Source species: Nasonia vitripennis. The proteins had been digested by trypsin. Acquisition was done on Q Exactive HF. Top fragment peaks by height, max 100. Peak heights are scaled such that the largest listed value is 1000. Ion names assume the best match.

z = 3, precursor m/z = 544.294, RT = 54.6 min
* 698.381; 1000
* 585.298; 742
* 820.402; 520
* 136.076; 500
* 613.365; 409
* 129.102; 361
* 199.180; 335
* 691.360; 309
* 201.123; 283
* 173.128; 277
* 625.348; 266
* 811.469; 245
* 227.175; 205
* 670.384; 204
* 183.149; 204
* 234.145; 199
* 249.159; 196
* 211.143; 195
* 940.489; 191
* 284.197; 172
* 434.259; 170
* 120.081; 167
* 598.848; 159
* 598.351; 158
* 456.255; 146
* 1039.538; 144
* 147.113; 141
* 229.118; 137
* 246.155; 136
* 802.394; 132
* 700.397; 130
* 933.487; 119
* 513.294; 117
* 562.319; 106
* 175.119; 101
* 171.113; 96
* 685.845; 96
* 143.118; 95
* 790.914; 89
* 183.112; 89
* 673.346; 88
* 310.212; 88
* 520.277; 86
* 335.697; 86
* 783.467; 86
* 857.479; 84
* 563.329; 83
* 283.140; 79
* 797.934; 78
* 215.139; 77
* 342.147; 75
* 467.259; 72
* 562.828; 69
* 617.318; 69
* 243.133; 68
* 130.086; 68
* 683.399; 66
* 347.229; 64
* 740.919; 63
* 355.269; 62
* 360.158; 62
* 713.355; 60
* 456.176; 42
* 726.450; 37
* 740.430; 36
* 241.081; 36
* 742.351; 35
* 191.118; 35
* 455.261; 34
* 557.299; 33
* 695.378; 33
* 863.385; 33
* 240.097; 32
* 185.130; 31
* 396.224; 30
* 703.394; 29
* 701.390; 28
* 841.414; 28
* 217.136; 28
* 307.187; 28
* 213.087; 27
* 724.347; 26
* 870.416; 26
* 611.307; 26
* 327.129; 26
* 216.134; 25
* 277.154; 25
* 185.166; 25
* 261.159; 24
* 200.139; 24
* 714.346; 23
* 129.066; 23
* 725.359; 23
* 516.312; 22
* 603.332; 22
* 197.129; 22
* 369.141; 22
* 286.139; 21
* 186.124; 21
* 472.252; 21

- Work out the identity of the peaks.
  y_1 +K 147.11
y_2 +S 234.15
y_3 +L 347.23
y_4 +S 434.26
y_5 +Q 562.32
y_6 +E 691.36
y_7 +E 820.40
y_8 +L 933.49
b_4 456.26
b_5 +E 585.30
b_6 +L 698.38
b_7 +L 811.47
y_1-H2O 129.10
y_1-NH3 130.09
y_2-H2O 216.13
y_6-H2O 673.35
y_7-H2O 802.39
a_5 557.30
a_6 670.38
a_7 783.47

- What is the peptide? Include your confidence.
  {"LRADELLEEQSLSK": "very high, 99%"}

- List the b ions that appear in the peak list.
  b4, b5, b6 and b7.

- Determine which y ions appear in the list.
  y1, y2, y3, y4, y5, y6, y7 and y8.